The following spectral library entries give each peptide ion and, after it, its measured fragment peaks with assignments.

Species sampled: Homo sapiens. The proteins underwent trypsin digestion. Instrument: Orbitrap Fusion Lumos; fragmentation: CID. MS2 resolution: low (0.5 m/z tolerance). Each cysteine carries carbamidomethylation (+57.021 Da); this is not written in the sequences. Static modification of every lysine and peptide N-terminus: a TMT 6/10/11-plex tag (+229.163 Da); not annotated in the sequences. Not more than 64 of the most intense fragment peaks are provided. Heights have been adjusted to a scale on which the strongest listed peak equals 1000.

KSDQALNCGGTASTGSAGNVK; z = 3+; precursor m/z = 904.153
376.25  283 "y1", 395.40  548 "b3(2+)"
475.38  145 "y2", 495.11  219 "b5(2+)"
551.63  255 "b6(2+)", 608.64  214 "b7(2+)"
646.48  481 "y4", 647.41  287
688.66  202 "b8(2+)", 689.43  127
717.55  396 "y5", 718.51  227 "y5 13C"
745.78  233 "b10(2+)", 746.54  139
774.13  112, 782.67  148
787.04  150 "b11-H2O(2+)", 787.85  221
789.62  209 "b3", 790.61  122 "b3 13C"
796.33  547 "b11(2+)", 797.06  343
804.54  199 "y6", 805.54  195
809.77  153, 822.86  440
823.64  350, 831.28  130
832.19  1000, 861.57  725 "y7"
862.57  482 "y7 13C", 866.59  309
872.69  144, 875.39  432 "b13(2+)"
876.11  356, 887.04  184
892.92  441, 917.21  323
926.09  209, 945.65  178
954.33  167 "b15(2+)", 955.04  152
962.65  352 "y8", 963.64  336
988.86  198, 989.60  231
997.87  209 "b16(2+)", 998.56  311
1024.86  266, 1033.90  571
1049.69  521 "y9", 1050.64  479
1051.62  210, 1062.59  146 "y20(2+)"
1101.76  116 "b6", 1102.71  160 "y10-H2O"
1119.61  261, 1120.73  214
1121.67  283, 1168.91  470
1216.83  156, 1277.89  288
1278.98  173, 1279.77  126
Probability correct: 0.99

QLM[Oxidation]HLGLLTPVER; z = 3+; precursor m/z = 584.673
346.19  73, 364.20  159
376.34  93, 377.54  44
378.26  417 "b4(2+)", 388.86  38
402.97  39, 420.86  245
431.37  62, 433.43  61
434.83  448 "b5(2+)", 463.39  326 "b6(2+)"
471.35  35 "b2", 477.40  45
487.93  63, 490.43  35
499.66  46, 500.37  182 "y4"
504.29  30, 505.77  191
519.91  499 "b7(2+)", 530.39  25
534.41  42, 535.89  26
544.44  58, 546.95  25
552.76  50, 554.39  30
557.50  113, 560.61  250
562.55  87, 563.44  1000
566.91  28, 568.03  118 "y10(2+)"
568.85  61, 569.90  38
572.69  97, 573.37  69
575.74  101, 576.43  187 "b8(2+)"
578.77  158 "prec-H2O(3+)", 590.42  29 "a3"
601.41  253 "y5", 618.19  256
624.84  26, 626.94  90 "b9(2+)"
631.48  25, 632.46  24
638.28  57, 660.49  91
679.98  31, 688.95  53
691.46  24, 714.46  296 "y6"
715.39  54 "y6 13C", 755.49  200 "b4"
789.53  37 "b12(2+)", 797.89  29
799.14  27, 827.55  105 "y7"
866.66  27, 884.63  699 "y8"
885.69  55 "y8 13C", 997.67  94 "y9"
Probability correct: 0.99